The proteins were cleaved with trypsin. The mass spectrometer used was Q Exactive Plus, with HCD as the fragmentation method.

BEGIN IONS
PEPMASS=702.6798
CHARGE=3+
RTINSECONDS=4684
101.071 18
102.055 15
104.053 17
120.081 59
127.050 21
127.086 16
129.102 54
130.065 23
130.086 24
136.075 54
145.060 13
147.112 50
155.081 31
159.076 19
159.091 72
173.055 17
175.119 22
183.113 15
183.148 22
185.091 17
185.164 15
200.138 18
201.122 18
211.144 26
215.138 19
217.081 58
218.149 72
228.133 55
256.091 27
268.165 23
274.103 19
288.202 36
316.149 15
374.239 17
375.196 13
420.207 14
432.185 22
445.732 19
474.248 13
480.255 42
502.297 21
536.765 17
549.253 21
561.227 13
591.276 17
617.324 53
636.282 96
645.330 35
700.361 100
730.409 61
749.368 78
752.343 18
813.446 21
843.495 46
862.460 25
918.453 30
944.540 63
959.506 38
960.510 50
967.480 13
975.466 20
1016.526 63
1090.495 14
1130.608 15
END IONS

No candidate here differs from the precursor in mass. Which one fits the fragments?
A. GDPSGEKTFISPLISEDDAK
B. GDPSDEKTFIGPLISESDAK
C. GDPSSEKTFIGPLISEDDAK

(B)

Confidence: 0.99
Fragment matches:
| m/z | ion |
|---|---|
| 102.055 | Imm-E |
| 120.081 | Imm-F |
| 129.102 | y1-H2O |
| 130.086 | y1-NH3 |
| 145.060 | a2 |
| 147.112 | y1 |
| 173.055 | b2 |
| 200.138 | y2-H2O |
| 201.122 | y2-NH3 |
| 218.149 | y2 |
| 256.091 | SDA-H2O internal |
| 268.165 | IGP internal |
| 274.103 | SDA internal |
| 316.149 | y3-NH3 |
| 420.207 | y4 |
| 480.255 | y9 2+ |
| 549.253 | y5 |
| 636.282 | y6 |
| 645.330 | y18 3+ |
| 749.368 | y7 |
| 862.460 | y8 |
| 959.506 | y9 |
| 967.480 | y18 2+ |
| 1016.526 | y10 |
| 1090.495 | b10 |